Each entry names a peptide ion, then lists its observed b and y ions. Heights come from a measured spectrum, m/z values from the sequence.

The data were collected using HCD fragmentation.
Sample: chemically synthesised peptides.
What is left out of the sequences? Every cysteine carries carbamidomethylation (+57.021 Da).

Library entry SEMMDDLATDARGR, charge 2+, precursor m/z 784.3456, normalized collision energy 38
175.119 / 256 "y1"
217.082 / 999 "b2"
232.140 / 168 "y2"
348.122 / 300 "b3"
373.699 / 82 "y7(2+)"
430.241 / 806 "y8(2+)"
459.279 / 367 "y4"
487.754 / 445 "y9(2+)"
574.306 / 70 "y5"
610.788 / 87 "y11(2+)"
675.353 / 73 "y6"
676.308 / 218 "y12(2+)"
709.217 / 29 "b6"
746.390 / 83 "y7"
859.474 / 43 "y8"
974.501 / 25 "y9"

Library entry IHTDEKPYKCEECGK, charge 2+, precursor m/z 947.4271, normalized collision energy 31
251.150 / 783 "b2"
352.198 / 181 "b3"
364.165 / 261 "y3"
467.225 / 189 "b4"
493.208 / 74 "y4"
596.267 / 305 "b5"
724.362 / 288 "b6"
782.281 / 124 "y6"
822.356 / 434 "y13(2+)"
845.864 / 78 "b13(2+)"
874.374 / 94 "b14(2+)"
890.885 / 502 "y14(2+)"
910.376 / 117 "y7"
984.479 / 71 "b8"
1073.439 / 71 "y8"
1170.492 / 999 "y9"
1298.587 / 258 "y10"
1401.647 / 95 "b11"
1427.629 / 175 "y11"
1530.689 / 148 "b12"
1542.656 / 183 "y12"
1643.704 / 311 "y13"

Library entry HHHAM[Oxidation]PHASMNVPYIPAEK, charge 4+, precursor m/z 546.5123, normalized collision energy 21
147.113 / 9 "y1"
222.626 / 12 "y4(2+)"
275.125 / 28 "b2"
276.155 / 2 "y2"
279.168 / 5 "y5(2+)"
341.484 / 3 "b9(3+)"
347.193 / 2 "y3"
385.164 / 9 "b10(3+)"
409.226 / 795 "y7(2+)"
412.184 / 6 "b3"
423.178 / 343 "b11(3+)"
432.688 / 4 "b7(2+)"
444.245 / 136 "y4"
456.201 / 93 "b12(3+)"
458.761 / 18 "y8(2+)"
468.206 / 8 "b8(2+)"
488.552 / 22 "b13(3+)"
511.722 / 11 "b9(2+)"
542.907 / 7 "b14(3+)"
557.329 / 45 "y5"
577.243 / 40 "b10(2+)"
580.601 / 2 "b15(3+)"
591.288 / 1 "y16(3+)"
630.257 / 8 "b5"
634.264 / 999 "b11(2+)"
636.975 / 5 "y17(3+)"
682.661 / 1 "y18(3+)"
683.798 / 505 "b12(2+)"
720.393 / 67 "y6"
732.325 / 1 "b13(2+)"
777.393 / 6 "y14(2+)"
813.856 / 43 "b14(2+)"
817.445 / 419 "y7"
864.368 / 2 "b7"
870.398 / 4 "b15(2+)"
916.514 / 2 "y8"
935.405 / 1 "b8"

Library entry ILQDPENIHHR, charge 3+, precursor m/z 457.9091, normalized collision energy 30
175.119 / 175 "y1"
225.122 / 46 "y3(2+)"
227.175 / 133 "b2"
281.664 / 9 "y4(2+)"
312.178 / 235 "y2"
338.686 / 55 "y5(2+)"
355.234 / 7 "b3"
403.207 / 44 "y6(2+)"
449.237 / 301 "y3"
451.733 / 999 "y7(2+)"
509.247 / 188 "y8(2+)"
562.321 / 90 "y4"
573.276 / 69 "y9(2+)"
629.818 / 108 "y10(2+)"
676.364 / 190 "y5"
805.406 / 88 "y6"
902.459 / 496 "y7"
1017.486 / 96 "y8"

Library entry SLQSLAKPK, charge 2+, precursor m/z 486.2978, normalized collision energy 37
147.113 / 144 "y1"
201.123 / 418 "b2"
244.166 / 999 "y2"
278.694 / 19 "y5(2+)"
329.182 / 218 "b3"
372.261 / 251 "y3"
416.214 / 46 "b4"
443.298 / 281 "y4"
556.382 / 169 "y5"
643.414 / 567 "y6"
771.472 / 265 "y7"

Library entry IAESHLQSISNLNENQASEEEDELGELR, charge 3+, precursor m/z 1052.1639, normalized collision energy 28
175.119 / 172 "y1"
185.128 / 63 "b2"
288.203 / 391 "y2"
417.246 / 129 "y3"
433.722 / 10 "b8(2+)"
474.267 / 690 "y4"
490.264 / 24 "b9(2+)"
533.780 / 26 "b10(2+)"
538.262 / 146 "b5"
587.351 / 315 "y5"
590.801 / 114 "b11(2+)"
609.778 / 13 "y10(2+)"
647.344 / 178 "b12(2+)"
651.346 / 253 "b6"
653.294 / 18 "y11(2+)"
688.812 / 9 "y12(2+)"
704.365 / 70 "b13(2+)"
716.394 / 282 "y6"
752.842 / 43 "y13(2+)"
768.886 / 233 "b14(2+)"
779.405 / 410 "b7"
809.863 / 35 "y14(2+)"
825.908 / 112 "b15(2+)"
831.421 / 344 "y7"
866.437 / 229 "b8"
874.384 / 23 "y15(2+)"
889.937 / 305 "b16(2+)"
925.456 / 183 "b17(2+)"
931.406 / 23 "y16(2+)"
960.463 / 402 "y8"
968.972 / 24 "b18(2+)"
979.521 / 308 "b9"
987.948 / 18 "y17(2+)"
1066.553 / 132 "b10"
1088.485 / 19 "y19(2+)"
1089.506 / 466 "y9"
1098.014 / 13 "b20(2+)"
1180.596 / 200 "b11"
1218.548 / 360 "y10"
1293.680 / 301 "b12"
1305.580 / 999 "y11"
1376.618 / 665 "y12"
1377.644 / 350 "y24(2+)"
1407.723 / 116 "b13"
1504.676 / 115 "y13"
1536.765 / 110 "b14"
1618.719 / 120 "y14"
1650.808 / 48 "b15"
1747.762 / 33 "y15"
1778.867 / 23 "b16"
1849.904 / 16 "b17"
1861.805 / 36 "y16"

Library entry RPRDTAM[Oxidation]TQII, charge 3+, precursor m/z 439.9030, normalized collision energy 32
132.102 / 401 "y1"
245.186 / 82 "y2"
254.161 / 14 "b2"
263.148 / 114 "b4(2+)"
313.672 / 42 "b5(2+)"
349.191 / 277 "b6(2+)"
422.708 / 407 "b7(2+)"
473.232 / 309 "b8(2+)"
525.289 / 101 "b4"
537.261 / 999 "b9(2+)"
593.803 / 83 "b10(2+)"
697.374 / 18 "b6"
1073.516 / 22 "b9"

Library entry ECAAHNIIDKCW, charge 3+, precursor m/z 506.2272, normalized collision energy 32
205.097 / 225 "y1"
290.081 / 51 "b2"
342.132 / 62 "b6(2+)"
365.128 / 999 "y2"
493.223 / 257 "y3"
543.263 / 380 "y8(2+)"
578.782 / 200 "y9(2+)"
608.250 / 777 "y4"
614.301 / 336 "y10(2+)"
683.257 / 116 "b6"
721.334 / 465 "y5"
834.418 / 96 "y6"
948.461 / 215 "y7"

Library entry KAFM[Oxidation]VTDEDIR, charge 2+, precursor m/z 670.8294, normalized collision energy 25
175.119 / 45 "y1"
200.139 / 42 "b2"
288.203 / 999 "y2"
347.208 / 32 "b3"
403.230 / 15 "y3"
494.243 / 21 "b4"
497.729 / 12 "y8(2+)"
532.273 / 90 "y4"
571.263 / 55 "y9(2+)"
593.312 / 43 "b5"
606.782 / 10 "y10(2+)"
647.299 / 28 "y5"
694.359 / 10 "b6"
748.347 / 112 "y6"
809.386 / 68 "b7"
847.416 / 98 "y7"
994.451 / 31 "y8"
1053.456 / 423 "b9"
1141.519 / 51 "y9"
1166.540 / 14 "b10"
1212.557 / 74 "y10"

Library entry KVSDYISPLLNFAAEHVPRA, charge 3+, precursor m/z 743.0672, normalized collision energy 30
228.171 / 301 "b2"
290.172 / 158 "y5(2+)"
315.203 / 134 "b3"
343.209 / 852 "y3"
390.212 / 238 "y7(2+)"
425.730 / 230 "y8(2+)"
430.230 / 420 "b4"
442.277 / 496 "y4"
445.735 / 192 "b8(2+)"
499.264 / 272 "y9(2+)"
556.286 / 638 "y10(2+)"
579.336 / 541 "y5"
593.293 / 200 "b5"
612.828 / 265 "y11(2+)"
615.840 / 181 "b11(2+)"
669.370 / 170 "y12(2+)"
689.374 / 351 "b12(2+)"
706.377 / 672 "b6"
708.379 / 506 "y6"
717.896 / 613 "y13(2+)"
761.412 / 652 "y14(2+)"
779.416 / 999 "y7"
793.409 / 343 "b7"
850.453 / 832 "y8"
893.462 / 251 "b16(2+)"
942.996 / 267 "b17(2+)"
997.521 / 509 "y9"
1000.515 / 693 "y18(2+)"
1003.546 / 930 "b9"
1050.050 / 332 "y19(2+)"
1069.573 / 268 "b19(2+)"
1111.564 / 800 "y10"
1116.630 / 195 "b10"
1224.648 / 220 "y11"
1230.673 / 248 "b11"

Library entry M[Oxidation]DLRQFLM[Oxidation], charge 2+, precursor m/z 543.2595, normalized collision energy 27
166.053 / 999 "y1"
263.070 / 92 "b2"
279.137 / 323 "y2"
330.660 / 39 "b5(2+)"
376.154 / 58 "b3"
404.195 / 148 "b6(2+)"
412.228 / 3 "y6(2+)"
426.206 / 44 "y3"
460.737 / 60 "b7(2+)"
532.255 / 61 "b4"
554.264 / 16 "y4"
660.313 / 117 "b5"
710.365 / 124 "y5"
807.382 / 424 "b6"
823.449 / 87 "y6"
920.466 / 599 "b7"
938.476 / 55 "y7"

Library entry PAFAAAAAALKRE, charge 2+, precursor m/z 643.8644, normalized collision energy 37
148.060 / 31 "y1"
169.097 / 999 "b2"
304.162 / 74 "y2"
316.166 / 628 "b3"
344.211 / 11 "y6(2+)"
379.730 / 22 "y7(2+)"
387.203 / 340 "b4"
450.767 / 49 "y9(2+)"
458.240 / 175 "b5"
486.285 / 38 "y10(2+)"
529.277 / 94 "b6"
545.341 / 75 "y4"
559.819 / 68 "y11(2+)"
595.338 / 23 "y12(2+)"
600.314 / 43 "b7"
616.378 / 179 "y5"
671.351 / 15 "b8"
687.415 / 330 "y6"
758.452 / 496 "y7"
829.489 / 618 "y8"
900.526 / 691 "y9"
971.563 / 570 "y10"
1118.632 / 418 "y11"
1189.669 / 187 "y12"

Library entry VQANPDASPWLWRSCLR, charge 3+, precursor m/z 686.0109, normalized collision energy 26
175.119 / 18 "y1"
228.134 / 450 "b2"
288.203 / 4 "y2"
299.171 / 136 "b3"
413.214 / 87 "b4"
439.227 / 3 "y6(2+)"
495.769 / 3 "y7(2+)"
510.267 / 2 "b5"
535.266 / 6 "y4"
588.808 / 2 "y8(2+)"
637.335 / 52 "y9(2+)"
680.851 / 61 "y10(2+)"
691.367 / 2 "y5"
716.369 / 226 "y11(2+)"
773.883 / 58 "y12(2+)"
783.363 / 2 "b8"
804.900 / 2 "b14(2+)"
822.409 / 999 "y13(2+)"
879.431 / 307 "y14(2+)"
880.416 / 126 "b9"
884.915 / 16 "b15(2+)"
914.949 / 928 "y15(2+)"
978.979 / 19 "y16(2+)"

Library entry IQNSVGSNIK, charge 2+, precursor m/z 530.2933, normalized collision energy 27
147.113 / 69 "y1"
242.150 / 569 "b2"
260.197 / 10 "y2"
356.193 / 69 "b3"
374.240 / 17 "y3"
443.225 / 49 "b4"
461.272 / 28 "y4"
473.751 / 188 "y9(2+)"
518.293 / 272 "y5"
617.362 / 131 "y6"
704.394 / 166 "y7"
818.437 / 999 "y8"
946.495 / 90 "y9"